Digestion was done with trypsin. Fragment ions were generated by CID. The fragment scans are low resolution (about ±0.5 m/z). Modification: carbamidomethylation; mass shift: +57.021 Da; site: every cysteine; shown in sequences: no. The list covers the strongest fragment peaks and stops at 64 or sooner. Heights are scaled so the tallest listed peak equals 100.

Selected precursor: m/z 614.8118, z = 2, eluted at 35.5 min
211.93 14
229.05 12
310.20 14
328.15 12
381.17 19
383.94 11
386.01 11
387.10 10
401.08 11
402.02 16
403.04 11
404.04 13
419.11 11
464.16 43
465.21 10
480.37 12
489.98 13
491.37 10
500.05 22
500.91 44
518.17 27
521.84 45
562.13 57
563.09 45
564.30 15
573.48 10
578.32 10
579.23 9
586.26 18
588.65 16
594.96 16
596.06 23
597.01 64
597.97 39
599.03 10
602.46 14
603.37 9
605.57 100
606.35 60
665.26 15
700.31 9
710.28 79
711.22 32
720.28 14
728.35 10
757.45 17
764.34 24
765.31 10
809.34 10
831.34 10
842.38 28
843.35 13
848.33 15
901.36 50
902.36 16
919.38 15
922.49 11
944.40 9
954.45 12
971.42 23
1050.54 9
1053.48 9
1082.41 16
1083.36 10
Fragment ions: 605.57 prec-18^2 | 901.36 y9 | 500.91 y10^2 | 586.26 y5 | 757.45 y7 | 902.36 y9 13C | 1082.41 b11 | 310.20 b3-18 | 328.15 b3 | 229.05 b2 | 954.45 b10 | 1083.36 b11 13C | 700.31 y6
Top candidate: DLVGSGNPVDQK [secure, 99%]
Modifications: none
Elemental formula: C51H85N15O20
Monoisotopic mass: 1227.6095 Da
Backbone bonds with an ion: 7 of 11
Order not shown by the fragments: D1-L2, G4-S5, P8-D10